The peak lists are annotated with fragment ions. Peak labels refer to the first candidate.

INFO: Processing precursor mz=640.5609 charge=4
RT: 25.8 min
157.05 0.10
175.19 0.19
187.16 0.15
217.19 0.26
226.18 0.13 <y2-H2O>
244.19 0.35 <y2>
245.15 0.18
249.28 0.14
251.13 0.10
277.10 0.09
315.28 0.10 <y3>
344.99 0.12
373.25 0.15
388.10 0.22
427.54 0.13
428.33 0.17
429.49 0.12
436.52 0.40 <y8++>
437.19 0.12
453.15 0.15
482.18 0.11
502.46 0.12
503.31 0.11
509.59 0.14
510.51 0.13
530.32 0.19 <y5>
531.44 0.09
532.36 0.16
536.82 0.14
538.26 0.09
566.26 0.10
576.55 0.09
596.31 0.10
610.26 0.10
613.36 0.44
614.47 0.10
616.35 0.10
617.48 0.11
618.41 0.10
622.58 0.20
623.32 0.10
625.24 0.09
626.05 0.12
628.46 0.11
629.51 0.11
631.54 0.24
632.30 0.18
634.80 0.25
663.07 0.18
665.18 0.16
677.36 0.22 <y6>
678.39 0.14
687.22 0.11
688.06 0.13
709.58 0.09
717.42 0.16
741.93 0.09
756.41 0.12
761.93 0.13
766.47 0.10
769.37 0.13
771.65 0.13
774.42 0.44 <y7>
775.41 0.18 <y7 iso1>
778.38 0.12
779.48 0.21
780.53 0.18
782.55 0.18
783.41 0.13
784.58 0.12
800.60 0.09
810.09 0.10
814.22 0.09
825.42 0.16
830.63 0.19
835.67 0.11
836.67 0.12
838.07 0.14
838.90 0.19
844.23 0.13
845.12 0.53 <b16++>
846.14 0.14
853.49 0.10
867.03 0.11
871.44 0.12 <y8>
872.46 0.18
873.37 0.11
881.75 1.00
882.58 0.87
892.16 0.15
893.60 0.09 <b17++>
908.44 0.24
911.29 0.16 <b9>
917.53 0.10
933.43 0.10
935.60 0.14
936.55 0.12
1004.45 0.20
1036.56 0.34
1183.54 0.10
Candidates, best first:
1) N(deam)SVHGDGDQLVIHGEEPPFTNAPK | tentative
2) NSVHGDGDQ(deam)LVIHGEEPPFTNAPK | doubtful
3) NSVHGDGDQLVIHGEEPPFTNAPK as its M+1 isotope | doubtful

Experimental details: The biological source of the sample is Mus musculus. Experimental condition: material: pancreatic cancer cells; genotype: wild type (parental); extract: cell surface biotinylation enrichment. The proteins were cleaved with trypsin. Tandem mass spectra were obtained on Orbitrap Fusion Lumos by means of HCD fragmentation. MS2 resolution: low (0.5 m/z tolerance).